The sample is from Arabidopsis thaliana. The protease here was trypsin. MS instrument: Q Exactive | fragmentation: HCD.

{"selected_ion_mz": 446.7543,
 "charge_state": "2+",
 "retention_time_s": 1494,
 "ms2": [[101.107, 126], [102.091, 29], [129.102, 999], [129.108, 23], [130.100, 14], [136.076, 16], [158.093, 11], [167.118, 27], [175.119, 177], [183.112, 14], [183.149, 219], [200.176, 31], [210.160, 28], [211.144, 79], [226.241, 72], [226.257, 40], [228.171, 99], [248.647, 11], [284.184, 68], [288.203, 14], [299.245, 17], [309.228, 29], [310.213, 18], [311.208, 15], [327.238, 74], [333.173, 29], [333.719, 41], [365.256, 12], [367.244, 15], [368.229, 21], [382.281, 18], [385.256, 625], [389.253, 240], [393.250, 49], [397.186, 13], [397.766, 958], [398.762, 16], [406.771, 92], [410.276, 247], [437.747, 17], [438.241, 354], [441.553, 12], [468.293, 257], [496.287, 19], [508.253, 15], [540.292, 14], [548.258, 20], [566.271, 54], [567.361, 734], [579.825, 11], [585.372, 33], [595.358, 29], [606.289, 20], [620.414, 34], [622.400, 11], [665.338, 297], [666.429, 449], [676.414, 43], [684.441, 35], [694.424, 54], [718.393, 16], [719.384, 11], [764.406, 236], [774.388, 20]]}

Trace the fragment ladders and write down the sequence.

The neutral mass calculated from the precursor m/z 446.7543 and charge 2+ is 891.494 Da.

y ions, from the C-terminus, starting at water plus a proton (19.018):
y1 175.119: +156.101 = R
y2 288.203: +113.084 = L/I
y3 385.256: +97.053 = P
y4 566.271: +181.015 = T(+79.97)
y5 665.338: +99.067 = V
y6 764.406: +99.068 = V
Last y ion to MH+: 128.10 = K

Stepping through the b ions from the N-terminus, beginning from a proton (1.007):
b2 228.171: +227.164 = maybe K + V; order not shown
b3 327.238: +99.067 = V
b4 508.253: +181.015 = T(+79.97)
b6 718.393: +210.140 = maybe L/I + P; order not shown
Delta (MH+ - H2O - last b): 156.10 = R

Peptide match KVVT[Phospho]PLR; calc. mass 891.494 Da. The ladders do not distinguish L from I.

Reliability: 99%
Ion assignments: 397.766 precursor-H3PO4 2+, 567.361 y5-H3PO4, 385.256 y3, 666.429 y6-H3PO4, 438.241 precursor-NH3 2+, 665.338 y5, 468.293 y4-H3PO4, 410.276 b4-H3PO4, 764.406 y6, 175.119 y1, 101.107 a1, 228.171 b2, 211.144 b2-NH3, 327.238 b3, 284.184 y5-H3PO4 2+, 566.271 y4, 333.719 y6-H3PO4 2+, 620.414 b6-H3PO4, 200.176 a2, 333.173 y5 2+, 309.228 b3-H2O, 210.160 b2-H2O, 368.229 y3-NH3, 548.258 y4-H2O, 310.213 b3-NH3, 437.747 precursor-H2O 2+, 299.245 a3, 718.393 b6, 508.253 b4, 367.244 y3-H2O, 288.203 y2, 158.093 y1-NH3